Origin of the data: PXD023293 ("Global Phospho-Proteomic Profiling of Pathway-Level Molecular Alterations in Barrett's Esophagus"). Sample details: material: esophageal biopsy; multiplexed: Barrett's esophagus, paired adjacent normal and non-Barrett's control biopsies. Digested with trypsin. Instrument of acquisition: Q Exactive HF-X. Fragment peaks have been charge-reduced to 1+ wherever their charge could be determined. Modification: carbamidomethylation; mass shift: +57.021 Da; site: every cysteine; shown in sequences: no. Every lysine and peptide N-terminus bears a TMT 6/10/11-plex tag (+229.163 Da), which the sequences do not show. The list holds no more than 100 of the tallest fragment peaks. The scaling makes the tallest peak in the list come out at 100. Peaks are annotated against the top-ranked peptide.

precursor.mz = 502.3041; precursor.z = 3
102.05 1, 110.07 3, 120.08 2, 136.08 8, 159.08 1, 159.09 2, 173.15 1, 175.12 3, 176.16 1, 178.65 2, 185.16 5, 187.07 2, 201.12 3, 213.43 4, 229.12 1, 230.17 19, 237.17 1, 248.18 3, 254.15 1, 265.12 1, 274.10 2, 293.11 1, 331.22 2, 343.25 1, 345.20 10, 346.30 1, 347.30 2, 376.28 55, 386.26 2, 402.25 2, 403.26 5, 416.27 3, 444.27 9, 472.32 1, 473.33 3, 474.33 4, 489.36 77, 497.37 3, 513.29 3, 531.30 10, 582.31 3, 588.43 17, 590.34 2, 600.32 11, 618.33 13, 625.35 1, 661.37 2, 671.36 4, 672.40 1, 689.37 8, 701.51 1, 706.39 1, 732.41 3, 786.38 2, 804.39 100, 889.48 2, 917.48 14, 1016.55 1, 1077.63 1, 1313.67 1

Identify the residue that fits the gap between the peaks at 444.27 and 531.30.
The spacing comes out at 87.03. That corresponds to serine (S), residue mass 87.03.

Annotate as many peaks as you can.
804.39 -> b6+, 489.36 -> y2+, 376.28 -> y1+, 230.17 -> intact tag, 588.43 -> y3+, 917.48 -> b7+, 618.33 -> b4+, 600.32 -> b4-H2O+, 345.20 -> b1+, 531.30 -> b3+, 444.27 -> b2+, 689.37 -> b5+, 671.36 -> b5-H2O+, 513.29 -> b3-H2O+, 201.12 -> internal-DL-CO, 416.27 -> a2+, 274.10 -> internal-SAD, 187.07 -> internal-AD, 590.34 -> a4+, 661.37 -> a5+, 786.38 -> b6-H2O+, 889.48 -> a7+, 159.08 -> internal-SA, 229.12 -> internal-DL, 701.51 -> y4+, 1016.55 -> b8+

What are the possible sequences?
DVSSADLVIK
Certainty: very strong

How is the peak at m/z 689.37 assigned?
That peak, m/z 689.37, is b5+: the first 5 residues (DVSSA), charge 1+.

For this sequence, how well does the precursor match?
The calculated m/z is 502.3044, so the error is -0.6 ppm.

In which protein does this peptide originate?
Spectrin beta chain, non-erythrocytic 2 (SPTBN2, O15020), residues 1938 to 1947.